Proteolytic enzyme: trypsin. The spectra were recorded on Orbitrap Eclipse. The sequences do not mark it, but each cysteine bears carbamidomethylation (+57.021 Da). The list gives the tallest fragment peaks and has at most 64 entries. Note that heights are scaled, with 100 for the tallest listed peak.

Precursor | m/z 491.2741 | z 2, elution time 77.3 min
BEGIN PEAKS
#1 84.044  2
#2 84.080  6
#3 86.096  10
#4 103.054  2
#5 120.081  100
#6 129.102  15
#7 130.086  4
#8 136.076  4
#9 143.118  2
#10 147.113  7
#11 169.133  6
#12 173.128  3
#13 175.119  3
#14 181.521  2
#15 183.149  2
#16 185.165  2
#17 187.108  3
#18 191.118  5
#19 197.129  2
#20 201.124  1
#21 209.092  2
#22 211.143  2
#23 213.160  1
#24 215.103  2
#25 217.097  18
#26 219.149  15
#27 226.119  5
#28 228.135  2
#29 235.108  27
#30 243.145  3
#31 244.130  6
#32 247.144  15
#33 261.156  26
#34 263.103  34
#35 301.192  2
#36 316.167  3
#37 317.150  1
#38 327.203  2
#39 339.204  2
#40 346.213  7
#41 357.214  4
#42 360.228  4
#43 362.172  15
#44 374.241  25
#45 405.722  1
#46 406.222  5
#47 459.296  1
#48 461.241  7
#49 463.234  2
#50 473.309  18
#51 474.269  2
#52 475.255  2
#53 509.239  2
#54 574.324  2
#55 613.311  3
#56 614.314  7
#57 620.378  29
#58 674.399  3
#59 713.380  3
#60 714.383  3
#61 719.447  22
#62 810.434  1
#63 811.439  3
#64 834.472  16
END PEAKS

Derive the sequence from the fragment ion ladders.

Neutral precursor mass: 980.534 Da, from m/z 491.2741 at charge 2+.

y series read C-terminus first; origin at water plus a proton (19.018):
y1 147.113: +128.095 = K
y2 261.156: +114.043 = N
y3 374.241: +113.085 = L/I
y4 473.309: +99.068 = V
y5 620.378: +147.069 = F
y6 719.447: +99.069 = V
y7 834.472: +115.025 = D
MH+ - last y ion: 147.07 = F

The b ions, taken from the N-terminus, build up from a proton (1.007):
b2 263.103: +262.096 = a gap that could be D + F, or M + M
b3 362.172: +99.069 = V
b4 509.239: +147.067 = F

The matching peptide is FDVFVLNK; 980.533 Da is its calculated mass. The masses do not tell L from I, so that choice is not read from the ladders.

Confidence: 99%
Identified fragments: 84.08 = K-NH3 immonium | 86.10 = L/I immonium | 120.08 = F immonium | 129.10 = y1-H2O | 130.09 = y1-NH3 | 147.11 = y1 | 185.17 = int. VL-CO | 187.11 = int. DV-CO | 213.16 = int. VL | 215.10 = int. DV | 219.15 = int. VF-CO | 228.14 = int. LN | 235.11 = a2 | 243.15 = y2-H2O | 244.13 = y2-NH3 | 247.14 = int. VF | 261.16 = y2 | 263.10 = b2 | 327.20 = int. VLN | 346.21 = int. VFV | 357.21 = y3-NH3 | 360.23 = y6++ | 362.17 = b3 | 374.24 = y3 | 459.30 = int. VFVL | 461.24 = int. DVFV | 473.31 = y4 | 474.27 = int. FVLN | 509.24 = b4 | 620.38 = y5 | 719.45 = y6 | 834.47 = y7